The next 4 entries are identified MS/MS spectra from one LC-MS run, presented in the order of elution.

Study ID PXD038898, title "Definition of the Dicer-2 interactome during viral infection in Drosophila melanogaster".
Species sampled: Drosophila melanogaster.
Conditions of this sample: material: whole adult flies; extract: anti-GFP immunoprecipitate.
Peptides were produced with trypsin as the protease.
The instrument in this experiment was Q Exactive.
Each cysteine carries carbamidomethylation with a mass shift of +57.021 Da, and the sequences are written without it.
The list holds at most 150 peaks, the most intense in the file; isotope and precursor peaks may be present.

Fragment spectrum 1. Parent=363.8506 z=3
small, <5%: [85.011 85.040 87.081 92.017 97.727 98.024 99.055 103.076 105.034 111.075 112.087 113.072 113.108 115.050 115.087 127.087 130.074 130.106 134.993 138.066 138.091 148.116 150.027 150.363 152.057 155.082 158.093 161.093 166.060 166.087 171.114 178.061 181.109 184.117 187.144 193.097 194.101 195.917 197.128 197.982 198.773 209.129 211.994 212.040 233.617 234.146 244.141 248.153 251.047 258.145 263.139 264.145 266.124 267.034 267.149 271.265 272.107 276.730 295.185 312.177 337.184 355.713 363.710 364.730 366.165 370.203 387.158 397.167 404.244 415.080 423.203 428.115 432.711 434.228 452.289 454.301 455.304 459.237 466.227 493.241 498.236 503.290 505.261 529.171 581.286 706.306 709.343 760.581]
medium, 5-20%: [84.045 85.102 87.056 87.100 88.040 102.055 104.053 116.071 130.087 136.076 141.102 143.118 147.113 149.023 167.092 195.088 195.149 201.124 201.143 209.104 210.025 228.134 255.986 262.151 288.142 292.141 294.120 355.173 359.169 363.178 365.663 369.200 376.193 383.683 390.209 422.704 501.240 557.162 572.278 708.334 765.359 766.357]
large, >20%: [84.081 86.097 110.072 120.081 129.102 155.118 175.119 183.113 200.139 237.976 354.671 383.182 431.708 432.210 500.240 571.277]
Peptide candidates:
  NLPGHAMGHR, high
Precursor mass error: +0.2 ppm; Observed mass: 1088.530 Da; Order not shown by the fragments: N1-L2
Ion assignments:
m/z 86.097: imm. L/I
m/z 200.139: a2
m/z 431.708: y8²⁺
m/z 354.671: y6²⁺
m/z 110.072: imm. H
m/z 571.277: y5
m/z 175.119: y1
m/z 383.182: y7²⁺
m/z 500.240: y4
m/z 432.210: y8²⁺ M+1
m/z 355.173: y6²⁺ M+1
m/z 288.142: y8³⁺
m/z 572.278: y5 M+1
m/z 292.141: int. PGH
m/z 369.200: y3
m/z 765.359: y7
m/z 195.088: int. GH
m/z 87.056: a1
m/z 383.683: y7²⁺ M+1
m/z 228.134: b2
m/z 104.053: imm. M
m/z 201.143: a2 M+1
m/z 209.104: int. HA
m/z 87.100: imm. L/I M+1
m/z 363.178: int. PGHA
m/z 501.240: y4 M+1
m/z 708.334: y6
m/z 167.092: int. GH-CO
m/z 766.357: y7 M+1
m/z 432.711: y8²⁺ M+2
m/z 397.167: int. GHAM
m/z 181.109: int. HA-CO
m/z 111.075: imm. H M+1
m/z 112.087: imm. R-NH3
m/z 155.082: int. PG
m/z 266.124: int. GHA
m/z 312.177: y2
m/z 127.087: int. PG-CO
m/z 158.093: y1-NH3
m/z 370.203: y3 M+1
m/z 709.343: y6 M+1

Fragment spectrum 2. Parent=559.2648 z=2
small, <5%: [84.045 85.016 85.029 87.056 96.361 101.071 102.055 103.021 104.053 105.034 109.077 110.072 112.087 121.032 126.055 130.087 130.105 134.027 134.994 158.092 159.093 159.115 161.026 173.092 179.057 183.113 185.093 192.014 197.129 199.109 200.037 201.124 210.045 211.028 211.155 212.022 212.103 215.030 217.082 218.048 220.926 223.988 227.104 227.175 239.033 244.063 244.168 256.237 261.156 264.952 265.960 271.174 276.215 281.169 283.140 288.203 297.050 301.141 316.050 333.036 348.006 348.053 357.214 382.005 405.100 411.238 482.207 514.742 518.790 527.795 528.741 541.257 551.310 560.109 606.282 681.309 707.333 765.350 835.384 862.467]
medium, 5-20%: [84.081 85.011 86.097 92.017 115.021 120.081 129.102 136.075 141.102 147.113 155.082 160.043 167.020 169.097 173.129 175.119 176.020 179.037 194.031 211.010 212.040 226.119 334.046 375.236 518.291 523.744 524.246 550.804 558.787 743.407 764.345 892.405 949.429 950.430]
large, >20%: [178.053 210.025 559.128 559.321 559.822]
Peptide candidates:
  APGGAGTGGMWR, high
Precursor mass error: +1.4 ppm; Observed mass: 1116.515 Da; Order not shown by the fragments: G8-W11
Ion assignments:
m/z 949.429: y10
m/z 175.119: y1
m/z 523.744: y11²⁺
m/z 141.102: a2
m/z 764.345: y7
m/z 524.246: y11²⁺ M+1
m/z 892.405: y9
m/z 169.097: b2
m/z 950.430: y10 M+1
m/z 226.119: b3
m/z 283.140: b4
m/z 606.282: y5
m/z 158.092: y1-NH3
m/z 707.333: y6
m/z 765.350: y7 M+1
m/z 514.742: y11-H2O²⁺
m/z 112.087: imm. R-NH3
m/z 835.384: y8
m/z 104.053: imm. M
m/z 159.093: imm. W

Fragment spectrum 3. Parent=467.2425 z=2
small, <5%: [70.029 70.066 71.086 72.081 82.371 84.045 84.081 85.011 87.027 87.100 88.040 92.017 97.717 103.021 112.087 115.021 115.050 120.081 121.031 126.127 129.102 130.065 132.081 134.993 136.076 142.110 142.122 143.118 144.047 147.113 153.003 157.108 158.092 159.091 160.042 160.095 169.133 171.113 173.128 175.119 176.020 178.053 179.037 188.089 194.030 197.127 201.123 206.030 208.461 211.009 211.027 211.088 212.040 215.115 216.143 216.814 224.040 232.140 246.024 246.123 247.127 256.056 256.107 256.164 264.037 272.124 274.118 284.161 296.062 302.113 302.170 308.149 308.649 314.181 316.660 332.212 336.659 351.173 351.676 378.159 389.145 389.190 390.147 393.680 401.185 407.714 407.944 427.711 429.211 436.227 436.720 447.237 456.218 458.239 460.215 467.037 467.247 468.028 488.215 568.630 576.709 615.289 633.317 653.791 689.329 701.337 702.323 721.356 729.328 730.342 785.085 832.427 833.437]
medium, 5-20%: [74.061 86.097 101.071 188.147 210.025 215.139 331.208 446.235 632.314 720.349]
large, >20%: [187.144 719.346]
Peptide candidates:
  TLSWDVGR, high
Precursor mass error: -1.2 ppm; Observed mass: 932.470 Da; Order not shown by the fragments: none
Ion assignments:
m/z 187.144: a2
m/z 719.346: y6
m/z 331.208: y3
m/z 215.139: b2
m/z 720.349: y6 M+1
m/z 446.235: y4
m/z 632.314: y5
m/z 86.097: imm. L/I
m/z 188.147: a2 M+1
m/z 74.061: a1
m/z 246.123: int. SW-CO
m/z 389.145: int. SWD
m/z 175.119: y1
m/z 232.140: y2
m/z 633.317: y5 M+1
m/z 274.118: int. SW
m/z 159.091: imm. W
m/z 302.170: b3
m/z 332.212: y3 M+1
m/z 447.237: y4 M+1
m/z 701.337: y6-H2O
m/z 832.427: y7
m/z 308.149: y5-NH3²⁺
m/z 314.181: y3-NH3
m/z 201.123: int. LS
m/z 215.115: y2-NH3
m/z 216.143: b2 M+1
m/z 458.239: precursor-H2O²⁺
m/z 72.081: imm. V
m/z 407.714: y7-H2O²⁺
m/z 702.323: y6-NH3
m/z 173.128: int. LS-CO
m/z 112.087: imm. R-NH3
m/z 158.092: y1-NH3
m/z 284.161: b3-H2O
m/z 429.211: y4-NH3
m/z 488.215: int. SWDV
m/z 316.660: y5²⁺
m/z 247.127: int. SW-CO M+1
m/z 302.113: int. WD
m/z 390.147: int. SWD M+1
m/z 308.649: y5-NH3²⁺ M+1
m/z 87.100: imm. L/I M+1
m/z 615.289: y5-NH3
m/z 351.173: y6-H2O²⁺
m/z 721.356: y6 M+2
m/z 88.040: imm. D
m/z 160.095: imm. W M+1
m/z 351.676: y6-H2O²⁺ M+1
m/z 833.437: y7 M+1
m/z 197.127: b2-H2O
m/z 401.185: int. WDV
m/z 272.124: int. DVG
m/z 157.108: y1-H2O
m/z 256.107: int. SW-H2O

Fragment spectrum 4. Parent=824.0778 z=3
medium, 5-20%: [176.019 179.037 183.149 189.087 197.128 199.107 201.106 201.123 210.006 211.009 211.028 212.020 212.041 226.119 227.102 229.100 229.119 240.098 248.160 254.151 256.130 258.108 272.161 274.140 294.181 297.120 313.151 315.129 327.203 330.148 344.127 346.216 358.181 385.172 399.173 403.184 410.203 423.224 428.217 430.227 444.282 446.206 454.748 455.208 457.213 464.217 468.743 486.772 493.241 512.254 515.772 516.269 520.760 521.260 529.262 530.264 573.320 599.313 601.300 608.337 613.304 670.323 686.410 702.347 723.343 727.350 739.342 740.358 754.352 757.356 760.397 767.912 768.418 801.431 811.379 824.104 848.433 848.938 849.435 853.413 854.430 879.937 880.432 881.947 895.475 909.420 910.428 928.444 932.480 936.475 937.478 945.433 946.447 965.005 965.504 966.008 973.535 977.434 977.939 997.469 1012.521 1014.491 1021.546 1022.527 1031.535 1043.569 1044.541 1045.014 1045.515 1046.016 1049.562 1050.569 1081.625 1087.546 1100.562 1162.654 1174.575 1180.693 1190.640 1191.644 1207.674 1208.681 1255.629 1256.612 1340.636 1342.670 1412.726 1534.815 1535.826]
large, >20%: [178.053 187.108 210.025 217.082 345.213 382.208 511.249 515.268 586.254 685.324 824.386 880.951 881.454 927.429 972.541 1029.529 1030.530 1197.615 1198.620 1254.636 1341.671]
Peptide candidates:
  EQGITPMTSLASGPAPMDLEVPTK, high
Precursor mass error: -0.6 ppm; Observed mass: 2469.212 Da; Order not shown by the fragments: E1-Q2, P6-M7, T8-S9, L10-A11, T23-K24
Ion assignments:
m/z 345.213: y3
m/z 1029.529: y9
m/z 1197.615: y11
m/z 515.268: y9²⁺
m/z 1030.530: y9 M+1
m/z 1341.671: y13
m/z 1254.636: y12
m/z 685.324: int. PMDLEV
m/z 511.249: b5-H2O
m/z 927.429: b9-H2O
m/z 586.254: int. PMDLE
m/z 1198.620: y11 M+1
m/z 1342.670: y13 M+1
m/z 515.772: y9²⁺ M+1
m/z 240.098: b2-H2O
m/z 410.203: b4-H2O
m/z 344.127: int. PMD
m/z 444.282: y4
m/z 1255.629: y12 M+1
m/z 945.433: b9
m/z 297.120: b3-H2O
m/z 512.254: b5-H2O M+1
m/z 529.262: b5
m/z 801.431: y7
m/z 258.108: b2
m/z 932.480: y8
m/z 1031.535: y9 M+2
m/z 599.313: y11²⁺
m/z 1100.562: y10
m/z 428.217: b4
m/z 739.342: b7-H2O
m/z 601.300: int. PMTSLA
m/z 516.269: y9²⁺ M+2
m/z 757.356: b7
m/z 686.410: y6
m/z 346.216: y3 M+1
m/z 248.160: y2
m/z 327.203: y3-H2O
m/z 226.119: int. GPA
m/z 272.161: int. GIT
m/z 315.129: b3
m/z 330.148: int. TPM
m/z 313.151: int. ASGP
m/z 254.151: int. GIT-H2O
m/z 530.264: int. PMTSL
m/z 573.320: y5
m/z 457.213: int. PMDL